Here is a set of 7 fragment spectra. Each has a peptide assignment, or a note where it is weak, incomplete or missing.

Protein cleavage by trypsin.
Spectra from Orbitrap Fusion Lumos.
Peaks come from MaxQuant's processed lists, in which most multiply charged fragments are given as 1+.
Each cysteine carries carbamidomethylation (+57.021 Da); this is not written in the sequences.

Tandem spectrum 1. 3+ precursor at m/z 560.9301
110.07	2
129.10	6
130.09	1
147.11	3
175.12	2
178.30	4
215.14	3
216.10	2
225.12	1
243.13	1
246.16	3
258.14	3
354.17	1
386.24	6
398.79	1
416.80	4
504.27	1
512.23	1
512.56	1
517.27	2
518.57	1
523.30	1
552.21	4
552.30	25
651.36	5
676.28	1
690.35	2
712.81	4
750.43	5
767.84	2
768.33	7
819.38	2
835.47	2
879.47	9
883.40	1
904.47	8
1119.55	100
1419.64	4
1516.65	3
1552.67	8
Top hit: KQVEEAGDKLPADDK plus a calcium ion in place of two protons (+37.947 Da), site not determined
Posterior probability: 0.40
Observed mass: 1679.768 Da
Annotated peaks:
129.10  y1-18
130.09  y1-17
147.11  y1
512.23  b9^2+
712.81  y13^2+
767.84  b14^2+
768.33  y14-17^2+
1419.64  b13
1516.65  b14-18
1552.67  y14

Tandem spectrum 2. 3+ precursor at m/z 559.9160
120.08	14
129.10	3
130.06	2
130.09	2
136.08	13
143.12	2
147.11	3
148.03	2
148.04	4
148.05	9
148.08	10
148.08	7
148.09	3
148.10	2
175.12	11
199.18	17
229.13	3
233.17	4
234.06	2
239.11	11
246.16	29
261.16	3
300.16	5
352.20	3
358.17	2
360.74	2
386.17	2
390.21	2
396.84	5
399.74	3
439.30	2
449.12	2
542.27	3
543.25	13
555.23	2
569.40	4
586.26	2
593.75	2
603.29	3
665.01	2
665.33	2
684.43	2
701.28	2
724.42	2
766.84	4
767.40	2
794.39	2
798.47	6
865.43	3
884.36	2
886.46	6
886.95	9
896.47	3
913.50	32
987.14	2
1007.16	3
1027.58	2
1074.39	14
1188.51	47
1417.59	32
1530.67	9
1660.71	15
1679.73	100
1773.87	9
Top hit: FLNDPQAFNEAFAR + a calcium ion in place of two protons (+37.947 Da) (site open)
Posterior probability: 0.35
Observed mass: 1676.726 Da
Annotated peaks:
120.08  imm. F
175.12  y1
229.13  y2-17
233.17  a2
246.16  y2
261.16  b2
358.17  b3-17
1188.51  y10
1417.59  y12
1530.67  y13

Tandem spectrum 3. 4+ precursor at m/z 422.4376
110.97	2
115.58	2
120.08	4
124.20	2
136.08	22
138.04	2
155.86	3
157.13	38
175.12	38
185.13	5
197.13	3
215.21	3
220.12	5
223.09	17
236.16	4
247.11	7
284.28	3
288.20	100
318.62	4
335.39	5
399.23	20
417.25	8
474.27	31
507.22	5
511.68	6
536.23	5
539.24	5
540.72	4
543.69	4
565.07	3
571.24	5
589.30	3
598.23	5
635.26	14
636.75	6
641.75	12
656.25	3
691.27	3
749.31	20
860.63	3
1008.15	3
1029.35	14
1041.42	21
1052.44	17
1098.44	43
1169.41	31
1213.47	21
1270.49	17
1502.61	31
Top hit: ALSNPDLYEGDGELR with a calcium ion in place of two protons (+37.947 Da) (unlocalised)
Posterior probability: 0.90
Observed mass: 1685.721 Da
Annotated peaks:
136.08  imm. Y
157.13  a2
175.12  y1
185.13  b2
288.20  y2
399.23  y3-18
417.25  y3
474.27  y4
589.30  y5
749.31  b7
1041.42  b9
1098.44  b10
1213.47  b11
1270.49  b12
1502.61  y13

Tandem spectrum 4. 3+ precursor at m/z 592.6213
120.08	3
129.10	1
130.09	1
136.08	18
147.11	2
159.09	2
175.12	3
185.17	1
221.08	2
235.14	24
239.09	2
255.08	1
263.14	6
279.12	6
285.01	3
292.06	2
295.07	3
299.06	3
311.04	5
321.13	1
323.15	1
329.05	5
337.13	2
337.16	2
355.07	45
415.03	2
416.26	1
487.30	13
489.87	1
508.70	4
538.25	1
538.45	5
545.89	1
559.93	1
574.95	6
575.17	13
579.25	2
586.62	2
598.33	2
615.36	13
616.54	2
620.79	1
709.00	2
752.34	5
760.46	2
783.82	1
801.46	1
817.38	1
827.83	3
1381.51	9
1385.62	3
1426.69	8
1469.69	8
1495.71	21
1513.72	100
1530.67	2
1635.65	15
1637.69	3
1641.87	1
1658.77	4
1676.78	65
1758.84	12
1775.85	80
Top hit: VYSGVVNSGDTVLNSVK plus a calcium ion in place of two protons (+37.947 Da), site not determined
Posterior probability: 0.40
Observed mass: 1774.842 Da
Annotated peaks:
129.10  y1-18
130.09  y1-17
136.08  imm. Y
147.11  y1
235.14  a2
263.14  b2
586.62  p-18^3+
760.46  y7
1426.69  y14
1495.71  y15-18
1513.72  y15
1530.67  b15
1658.77  y16-18
1676.78  y16
1775.85  p

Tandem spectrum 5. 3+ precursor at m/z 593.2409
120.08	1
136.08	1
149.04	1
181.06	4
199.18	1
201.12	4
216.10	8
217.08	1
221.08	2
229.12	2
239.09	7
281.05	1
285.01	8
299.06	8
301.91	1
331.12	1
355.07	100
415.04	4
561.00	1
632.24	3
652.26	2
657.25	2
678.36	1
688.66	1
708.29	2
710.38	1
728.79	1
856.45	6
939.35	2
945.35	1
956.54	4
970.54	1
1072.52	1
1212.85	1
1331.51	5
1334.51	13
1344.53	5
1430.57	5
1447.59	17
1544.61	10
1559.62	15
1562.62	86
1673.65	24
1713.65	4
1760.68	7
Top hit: no confident match
Observed mass: 1776.701 Da

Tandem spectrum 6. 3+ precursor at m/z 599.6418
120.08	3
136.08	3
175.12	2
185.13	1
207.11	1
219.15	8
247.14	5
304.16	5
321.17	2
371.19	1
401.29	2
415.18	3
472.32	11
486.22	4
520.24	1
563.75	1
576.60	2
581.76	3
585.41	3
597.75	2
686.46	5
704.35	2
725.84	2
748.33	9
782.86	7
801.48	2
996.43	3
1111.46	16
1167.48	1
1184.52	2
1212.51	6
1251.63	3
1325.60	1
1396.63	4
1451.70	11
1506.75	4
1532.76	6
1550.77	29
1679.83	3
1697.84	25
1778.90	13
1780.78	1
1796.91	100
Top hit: VFVAEPSVEDTIAILR, carrying a calcium ion in place of two protons (+37.947 Da) at an undetermined site
Posterior probability: 0.90
Observed mass: 1795.904 Da
Annotated peaks:
120.08  imm. F
175.12  y1
185.13  int. IA
219.15  a2
247.14  b2
401.29  y3
472.32  y4
585.41  y5
686.46  y6
801.48  y7
996.43  b9
1111.46  b10
1184.52  a11
1212.51  b11
1251.63  y11
1325.60  b12
1396.63  b13
1451.70  y13
1532.76  y14-18
1550.77  y14
1679.83  y15-18
1697.84  y15
1796.91  p

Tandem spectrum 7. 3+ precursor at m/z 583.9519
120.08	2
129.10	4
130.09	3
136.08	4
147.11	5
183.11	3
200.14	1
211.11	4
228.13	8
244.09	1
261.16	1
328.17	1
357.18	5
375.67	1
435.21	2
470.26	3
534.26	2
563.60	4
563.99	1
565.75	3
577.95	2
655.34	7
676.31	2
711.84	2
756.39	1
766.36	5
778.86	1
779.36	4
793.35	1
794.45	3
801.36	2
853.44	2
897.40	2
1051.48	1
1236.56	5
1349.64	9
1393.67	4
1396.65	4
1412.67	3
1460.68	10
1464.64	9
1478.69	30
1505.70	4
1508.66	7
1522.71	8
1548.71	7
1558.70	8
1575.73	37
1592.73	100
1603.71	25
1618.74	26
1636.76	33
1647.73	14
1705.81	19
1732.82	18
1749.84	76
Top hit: LNELLEFPTPFTYK, carrying a calcium ion in place of two protons (+37.947 Da) at an undetermined site
Posterior probability: 0.90
Observed mass: 1748.834 Da
Annotated peaks:
120.08  imm. F
129.10  y1-18
130.09  y1-17
136.08  imm. Y
147.11  y1
200.14  a2
211.11  b2-17
228.13  b2
328.17  y5^2+
357.18  b3
470.26  b4
577.95  p-18^3+
655.34  y5
756.39  y6
853.44  y7
897.40  b7
1393.67  y11
1522.71  y12
1618.74  y13-18
1636.76  y13
1749.84  p